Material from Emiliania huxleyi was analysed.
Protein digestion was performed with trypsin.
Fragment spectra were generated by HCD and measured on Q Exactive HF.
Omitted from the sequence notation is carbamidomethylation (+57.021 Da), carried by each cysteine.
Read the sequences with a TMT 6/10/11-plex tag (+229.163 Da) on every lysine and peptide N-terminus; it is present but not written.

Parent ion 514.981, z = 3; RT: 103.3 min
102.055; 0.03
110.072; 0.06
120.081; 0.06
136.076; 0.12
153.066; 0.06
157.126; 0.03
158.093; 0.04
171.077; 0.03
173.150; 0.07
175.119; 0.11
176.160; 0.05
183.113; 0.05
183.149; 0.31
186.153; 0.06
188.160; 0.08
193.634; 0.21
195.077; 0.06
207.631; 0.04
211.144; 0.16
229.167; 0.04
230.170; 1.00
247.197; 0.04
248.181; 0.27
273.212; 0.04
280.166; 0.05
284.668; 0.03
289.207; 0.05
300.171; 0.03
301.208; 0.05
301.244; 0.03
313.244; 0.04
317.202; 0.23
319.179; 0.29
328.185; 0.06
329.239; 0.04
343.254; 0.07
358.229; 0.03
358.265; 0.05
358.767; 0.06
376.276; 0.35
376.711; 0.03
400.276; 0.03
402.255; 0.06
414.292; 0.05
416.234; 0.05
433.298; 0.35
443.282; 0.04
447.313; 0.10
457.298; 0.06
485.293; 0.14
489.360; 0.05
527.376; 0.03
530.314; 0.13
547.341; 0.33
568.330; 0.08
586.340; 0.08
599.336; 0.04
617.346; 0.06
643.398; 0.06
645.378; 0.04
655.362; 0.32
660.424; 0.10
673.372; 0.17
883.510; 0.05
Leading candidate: SPATSPLLNGK (high, 99%)
Modified residues: only the fixed ones
Matched intensity: 52%
Neutral mass: 1541.921 Da
Residues the ladder does not order: P2-A3, P6-L7
Marked peaks: 230.170 [tag ion]; 433.298 [y2]; 376.276 [y1]; 547.341 [y3]; 655.362 [b5-18]; 317.202 [b1]; 673.372 [b5]; 485.293 [b3]; 530.314 [y3-17]; 660.424 [y4]; 568.330 [b4-18]; 586.340 [b4]; 643.398 [y4-17]; 457.298 [a3]; 883.510 [b7]; 358.265 [y1-18]; 289.207 [a1]; 645.378 [a5]